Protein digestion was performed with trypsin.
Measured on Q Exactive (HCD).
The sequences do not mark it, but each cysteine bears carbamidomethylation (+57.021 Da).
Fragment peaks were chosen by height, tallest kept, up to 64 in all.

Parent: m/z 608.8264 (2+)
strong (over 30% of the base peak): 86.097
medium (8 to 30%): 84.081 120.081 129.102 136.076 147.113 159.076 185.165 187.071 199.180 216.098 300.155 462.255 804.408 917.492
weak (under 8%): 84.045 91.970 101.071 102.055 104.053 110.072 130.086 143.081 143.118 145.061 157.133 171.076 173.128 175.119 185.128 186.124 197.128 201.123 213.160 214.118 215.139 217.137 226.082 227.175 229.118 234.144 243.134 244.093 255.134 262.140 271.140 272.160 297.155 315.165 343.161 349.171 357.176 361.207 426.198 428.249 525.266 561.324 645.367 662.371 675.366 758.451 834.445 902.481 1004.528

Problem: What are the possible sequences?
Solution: DALLENVTVDK
Estimated probability: 0.99

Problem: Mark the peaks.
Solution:
86.097 imm(L/I)
187.071 b2
129.102 y1-H2O
300.155 b3
199.180 internal LL-CO
159.076 a2
462.255 y4
84.081 imm(K-NH3)
147.113 y1
804.408 y7
216.098 internal EN-CO
917.492 y8
201.123 internal VT
130.086 y1-NH3
262.140 y2
173.128 internal VT-CO
244.093 internal EN
227.175 internal LL
675.366 y6
102.055 imm(E)
84.045 imm(E-H2O)
157.133 internal AL-CO
357.176 internal LEN
243.134 internal LE
561.324 y5
343.161 internal ENV
226.082 internal EN-H2O
215.139 internal LE-CO
361.207 y3
185.128 internal AL
214.118 internal NV
297.155 internal NVT-H2O
272.160 a3
186.124 internal NV-CO
315.165 internal NVT